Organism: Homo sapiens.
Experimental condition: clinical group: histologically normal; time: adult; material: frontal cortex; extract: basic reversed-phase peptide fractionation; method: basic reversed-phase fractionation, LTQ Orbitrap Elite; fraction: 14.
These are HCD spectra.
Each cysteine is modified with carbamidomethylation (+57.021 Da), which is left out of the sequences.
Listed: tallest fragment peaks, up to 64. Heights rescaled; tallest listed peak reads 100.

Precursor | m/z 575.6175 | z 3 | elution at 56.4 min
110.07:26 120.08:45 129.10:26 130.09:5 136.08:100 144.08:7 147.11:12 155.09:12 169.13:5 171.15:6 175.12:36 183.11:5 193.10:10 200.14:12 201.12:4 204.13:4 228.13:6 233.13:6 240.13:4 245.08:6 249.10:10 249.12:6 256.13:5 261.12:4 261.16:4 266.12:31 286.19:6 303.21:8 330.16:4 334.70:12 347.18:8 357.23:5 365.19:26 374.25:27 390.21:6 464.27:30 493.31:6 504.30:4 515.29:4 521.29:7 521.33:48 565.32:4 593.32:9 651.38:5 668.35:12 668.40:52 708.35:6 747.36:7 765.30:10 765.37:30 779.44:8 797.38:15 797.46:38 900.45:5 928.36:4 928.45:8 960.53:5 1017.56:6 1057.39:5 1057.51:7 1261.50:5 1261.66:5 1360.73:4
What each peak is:
ion	m/z
y1	175.12
y2	303.21
y3	374.25
y4^2	261.16
y5^2	334.70
b2	266.12
b3	365.19
y2-NH3	286.19
y3-NH3	357.23
y6-H2O^2	390.21
b2-NH3	249.10
b3-H2O	347.18
int. AK	200.14
int. QV	228.13
int. ED	245.08
Imm-H	110.07
Imm-F	120.08
Imm-Y	136.08
Potential peptides:
1) HQVVEDGYEFFAKR: 99%
PTMs: none; Chemical formula: C79H113N21O23; Monoisotopic mass: 1723.8318 Da; Intensity explained: 44%; Precursor neutral mass: 1723.831 Da; Order not shown by the fragments: H1-Q2, V4-E9